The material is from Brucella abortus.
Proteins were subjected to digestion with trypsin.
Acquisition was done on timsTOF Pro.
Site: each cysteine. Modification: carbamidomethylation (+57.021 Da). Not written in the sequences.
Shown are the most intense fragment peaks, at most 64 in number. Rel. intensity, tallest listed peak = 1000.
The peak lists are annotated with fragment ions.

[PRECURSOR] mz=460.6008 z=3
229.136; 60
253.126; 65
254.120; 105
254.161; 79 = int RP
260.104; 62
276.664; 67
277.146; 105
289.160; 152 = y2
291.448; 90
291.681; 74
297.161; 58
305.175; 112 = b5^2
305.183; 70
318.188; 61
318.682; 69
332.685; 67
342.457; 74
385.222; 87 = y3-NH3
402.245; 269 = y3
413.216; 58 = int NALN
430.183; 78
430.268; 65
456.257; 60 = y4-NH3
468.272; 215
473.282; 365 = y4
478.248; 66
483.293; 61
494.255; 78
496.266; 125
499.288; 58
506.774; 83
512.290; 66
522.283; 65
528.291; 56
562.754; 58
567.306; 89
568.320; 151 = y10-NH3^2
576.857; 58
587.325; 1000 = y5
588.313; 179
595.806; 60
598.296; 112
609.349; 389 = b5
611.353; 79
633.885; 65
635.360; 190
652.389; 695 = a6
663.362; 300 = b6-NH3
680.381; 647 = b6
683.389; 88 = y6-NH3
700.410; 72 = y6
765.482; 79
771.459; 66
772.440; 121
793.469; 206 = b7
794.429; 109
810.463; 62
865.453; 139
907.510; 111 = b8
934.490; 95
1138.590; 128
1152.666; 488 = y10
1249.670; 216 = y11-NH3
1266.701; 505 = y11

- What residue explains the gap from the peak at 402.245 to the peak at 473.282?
  The peaks are 71.037 apart, matching alanine (A) with residue mass 71.037.

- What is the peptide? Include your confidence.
  LNRPQALNALNR (prob. 99%)